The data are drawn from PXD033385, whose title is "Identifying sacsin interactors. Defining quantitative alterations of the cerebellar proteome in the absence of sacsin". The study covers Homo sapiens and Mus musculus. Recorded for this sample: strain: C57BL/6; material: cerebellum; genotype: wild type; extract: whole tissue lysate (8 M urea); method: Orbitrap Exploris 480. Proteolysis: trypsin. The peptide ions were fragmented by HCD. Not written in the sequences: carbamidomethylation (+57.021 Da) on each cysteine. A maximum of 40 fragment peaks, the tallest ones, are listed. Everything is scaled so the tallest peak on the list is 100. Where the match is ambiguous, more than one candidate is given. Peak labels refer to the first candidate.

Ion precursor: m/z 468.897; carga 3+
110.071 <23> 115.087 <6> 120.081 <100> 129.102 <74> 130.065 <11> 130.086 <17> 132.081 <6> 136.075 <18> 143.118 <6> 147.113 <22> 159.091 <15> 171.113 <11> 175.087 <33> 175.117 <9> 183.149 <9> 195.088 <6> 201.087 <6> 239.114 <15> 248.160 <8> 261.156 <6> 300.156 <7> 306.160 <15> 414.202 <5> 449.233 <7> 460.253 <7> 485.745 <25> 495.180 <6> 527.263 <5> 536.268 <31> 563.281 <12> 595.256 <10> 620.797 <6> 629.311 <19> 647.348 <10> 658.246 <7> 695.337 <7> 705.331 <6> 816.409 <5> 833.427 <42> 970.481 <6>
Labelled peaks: 147.113 [y1]; 248.160 [y2]; 647.348 [y5]; 833.427 [y6]; 970.481 [y7]; 485.745 [y7++]; 536.268 [y8++]; 629.311 [y9++]; 129.102 [y1-H2O]; 130.086 [y1-NH3]; 816.409 [y6-NH3]; 527.263 [y8-H2O++]; 306.160 [a2]; 239.114 [internal TH]; 110.071 [H immonium]; 120.081 [F immonium]; 159.091 [W immonium]
Rank 1: FWTHWNRETK (99%)
PTMs: none; Elemental formula: C66H89N19O16; Monoisotopic mass: 1403.6735 Da; Explained intensity: 68%; Backbone bonds with an ion: 7 of 9; Observed mass: 1403.669 Da; Residues whose order the peaks leave open: N6-E8